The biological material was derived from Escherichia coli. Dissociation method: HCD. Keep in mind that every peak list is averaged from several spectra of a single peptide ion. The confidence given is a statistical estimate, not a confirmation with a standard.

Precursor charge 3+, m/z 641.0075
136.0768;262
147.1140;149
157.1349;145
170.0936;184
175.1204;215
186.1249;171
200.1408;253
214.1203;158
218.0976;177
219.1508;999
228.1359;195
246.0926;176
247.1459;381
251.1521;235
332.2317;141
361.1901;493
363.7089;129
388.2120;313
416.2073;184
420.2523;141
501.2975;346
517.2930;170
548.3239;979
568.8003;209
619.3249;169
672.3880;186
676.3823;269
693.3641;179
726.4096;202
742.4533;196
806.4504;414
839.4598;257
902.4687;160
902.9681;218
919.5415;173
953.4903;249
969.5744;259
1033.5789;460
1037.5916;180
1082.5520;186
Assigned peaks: y1+ +R at 175.1204; y4+ +PYI at 548.3239; y5+ +Q at 676.3823; y7+ +NY at 953.4903; b2+ +IH at 251.1521; b3+ +H at 388.2120; b4+ +I at 501.2975; b7+ +PAG at 726.4096; b7++ at 363.7089; b8++ +L at 420.2523; imm(Y) at 136.0768
Peptide matches:
1. IHHIPAGLENYQPYIR, 0.99
PTMs: none | Formula: C89H133N25O23 | Bond coverage: 9 of 15